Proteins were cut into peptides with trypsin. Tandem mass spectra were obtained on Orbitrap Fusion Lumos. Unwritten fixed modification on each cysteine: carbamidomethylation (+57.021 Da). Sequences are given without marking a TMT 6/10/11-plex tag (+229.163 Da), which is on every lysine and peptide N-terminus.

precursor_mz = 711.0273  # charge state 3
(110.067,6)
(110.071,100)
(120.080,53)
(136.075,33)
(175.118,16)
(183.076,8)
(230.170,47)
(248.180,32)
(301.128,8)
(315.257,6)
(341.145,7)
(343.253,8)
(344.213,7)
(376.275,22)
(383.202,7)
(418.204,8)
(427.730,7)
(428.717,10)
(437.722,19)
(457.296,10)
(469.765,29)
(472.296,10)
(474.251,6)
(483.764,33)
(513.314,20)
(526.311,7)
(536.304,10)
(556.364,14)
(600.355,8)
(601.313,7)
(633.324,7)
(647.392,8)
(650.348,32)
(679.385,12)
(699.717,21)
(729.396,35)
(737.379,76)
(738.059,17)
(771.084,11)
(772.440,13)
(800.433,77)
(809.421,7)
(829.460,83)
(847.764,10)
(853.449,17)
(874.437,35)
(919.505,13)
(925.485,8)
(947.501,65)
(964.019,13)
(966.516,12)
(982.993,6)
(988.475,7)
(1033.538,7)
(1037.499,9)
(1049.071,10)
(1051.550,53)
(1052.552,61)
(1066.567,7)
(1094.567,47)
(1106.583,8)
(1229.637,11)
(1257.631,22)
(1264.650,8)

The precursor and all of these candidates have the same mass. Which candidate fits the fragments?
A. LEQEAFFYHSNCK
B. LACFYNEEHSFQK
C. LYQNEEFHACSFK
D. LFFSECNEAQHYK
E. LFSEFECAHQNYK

Best fit: A
Matched b and y fragment ions: 15 for A, 2 for B, 2 for C, 3 for D and 3 for E.

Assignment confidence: high, 99%
Explained peaks:
mz,ion
376.275,y1 +K
536.304,y2 +C
650.348,y3 +N
737.379,y4 +S
874.437,y5 +H
437.722,y5^2
1037.499,y6 +Y
343.253,b1 +L
472.296,b2 +E
600.355,b3 +Q
729.396,b4 +E
800.433,b5 +A
947.501,b6 +F
1094.567,b7 +F
1257.631,b8 +Y
633.324,y3-NH3
428.717,y5-H2O^2
315.257,a1
772.440,a5
919.505,a6
1066.567,a7
1229.637,a8
301.128,internal YH
110.071,imm H
120.080,imm F
136.075,imm Y
230.170,whole tag